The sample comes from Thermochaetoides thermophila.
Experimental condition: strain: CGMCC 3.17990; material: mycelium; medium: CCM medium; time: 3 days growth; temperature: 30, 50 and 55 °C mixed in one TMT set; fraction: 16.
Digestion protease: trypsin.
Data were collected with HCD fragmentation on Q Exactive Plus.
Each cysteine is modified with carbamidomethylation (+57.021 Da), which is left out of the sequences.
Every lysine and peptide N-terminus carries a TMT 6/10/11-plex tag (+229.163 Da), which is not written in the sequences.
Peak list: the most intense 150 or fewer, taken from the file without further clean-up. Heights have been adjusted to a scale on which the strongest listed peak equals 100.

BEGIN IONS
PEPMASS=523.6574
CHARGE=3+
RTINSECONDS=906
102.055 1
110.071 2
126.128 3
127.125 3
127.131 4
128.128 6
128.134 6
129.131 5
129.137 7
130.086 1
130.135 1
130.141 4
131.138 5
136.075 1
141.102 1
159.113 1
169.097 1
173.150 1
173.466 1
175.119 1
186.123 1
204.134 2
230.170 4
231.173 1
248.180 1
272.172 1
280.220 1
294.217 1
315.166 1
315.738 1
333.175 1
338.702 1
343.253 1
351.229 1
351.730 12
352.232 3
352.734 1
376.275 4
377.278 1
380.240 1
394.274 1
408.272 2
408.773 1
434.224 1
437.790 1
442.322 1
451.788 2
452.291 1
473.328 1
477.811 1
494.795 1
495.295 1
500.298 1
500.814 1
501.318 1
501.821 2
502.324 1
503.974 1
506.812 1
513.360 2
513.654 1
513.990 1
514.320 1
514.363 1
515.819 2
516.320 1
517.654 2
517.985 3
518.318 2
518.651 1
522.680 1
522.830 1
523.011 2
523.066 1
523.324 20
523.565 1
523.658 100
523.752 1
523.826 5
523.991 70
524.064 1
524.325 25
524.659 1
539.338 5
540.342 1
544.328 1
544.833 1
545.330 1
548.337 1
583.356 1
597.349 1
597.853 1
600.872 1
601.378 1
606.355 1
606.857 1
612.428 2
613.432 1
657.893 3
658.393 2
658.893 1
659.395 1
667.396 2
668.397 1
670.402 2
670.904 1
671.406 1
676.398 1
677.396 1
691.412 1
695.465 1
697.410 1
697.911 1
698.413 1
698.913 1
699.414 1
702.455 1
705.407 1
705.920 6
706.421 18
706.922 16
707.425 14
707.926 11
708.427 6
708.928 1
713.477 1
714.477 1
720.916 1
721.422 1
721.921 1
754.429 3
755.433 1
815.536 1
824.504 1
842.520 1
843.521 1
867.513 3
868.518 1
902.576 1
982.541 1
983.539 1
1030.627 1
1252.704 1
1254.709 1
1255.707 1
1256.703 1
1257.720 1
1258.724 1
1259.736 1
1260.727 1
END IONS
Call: KDISQYK - almost certain
Calculated monoisotopic mass: 1567.9542 Da; Error: -2.5 ppm; Intensity explained: 65%; Cleavages seen: 6 of 6; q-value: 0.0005; Protein match: peptidylprolyl isomerase (CTHT_0030680, G0S447); Taxon: Chaetomium thermophilum; Order not fixed by the main ion series: none
Peak identities: 376.28 = y1 | 539.34 = y2 | 667.40 = y3 | 754.43 = y4 | 867.51 = y5 | 982.54 = y6 | 294.22 = b1^2 | 702.46 = b2 | 351.73 = b2^2 | 815.54 = b3 | 408.27 = b3^2 | 902.58 = b4 | 451.79 = b4^2 | 1030.63 = b5 | 515.82 = b5^2 | 597.35 = b6^2 | 506.81 = b5-H2O^2 | 517.65 = precursor-H2O^3 | 517.99 = precursor-NH3^3 | 523.66 = precursor^3 | 136.08 = immonium Y | 230.17 = intact tag | 126.13 = reporter | 127.13 = reporter | 127.13 = reporter | 128.13 = reporter | 128.13 = reporter | 129.13 = reporter | 129.14 = reporter | 130.14 = reporter | 130.14 = reporter | 131.14 = reporter | 231.17 = intact tag M+1 | 352.23 = b2^2 M+1 | 352.73 = b2^2 M+2 | 377.28 = y1 M+1 | 408.77 = b3^2 M+1 | 452.29 = b4^2 M+1 | 516.32 = b5^2 M+1 | 518.32 = precursor-NH3^3 M+1 | 518.65 = precursor-NH3^3 M+2 | 523.99 = precursor^3 M+1 | 524.33 = precursor^3 M+2 | 524.66 = precursor^3 M+3 | 540.34 = y2 M+1 | 597.85 = b6^2 M+1 | 668.40 = y3 M+1 | 755.43 = y4 M+1 | 868.52 = y5 M+1 | 983.54 = y6 M+1